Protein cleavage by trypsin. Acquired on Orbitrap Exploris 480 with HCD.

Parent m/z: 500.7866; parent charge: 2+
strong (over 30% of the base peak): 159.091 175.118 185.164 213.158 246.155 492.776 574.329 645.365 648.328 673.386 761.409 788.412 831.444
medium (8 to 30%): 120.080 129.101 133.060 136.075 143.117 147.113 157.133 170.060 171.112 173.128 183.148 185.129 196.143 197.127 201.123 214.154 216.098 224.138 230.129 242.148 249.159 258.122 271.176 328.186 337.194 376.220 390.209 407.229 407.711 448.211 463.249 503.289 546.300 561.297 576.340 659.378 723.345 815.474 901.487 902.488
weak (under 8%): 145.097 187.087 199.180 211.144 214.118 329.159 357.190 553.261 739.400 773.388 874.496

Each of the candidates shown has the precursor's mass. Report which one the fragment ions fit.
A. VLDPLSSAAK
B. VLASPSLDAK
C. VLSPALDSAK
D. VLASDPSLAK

It's A: VLDPLSSAAK. Counting the matched b and y ions gives 10 for A, 4 for B, 4 for C and 4 for D.

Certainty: confident
Peak assignments: y1-H2O+ = 129.101, y1+ = 147.113, a2+ = 185.164, y2-NH3+ = 201.123, b2+ = 213.158, y3-H2O+ = 271.176, b3+ = 328.186, y7++ = 337.194, y4+ = 376.220, b4-H2O+ = 407.229, y5+ = 463.249, y6+ = 576.340, y7+ = 673.386, y8+ = 788.412, y9+ = 901.487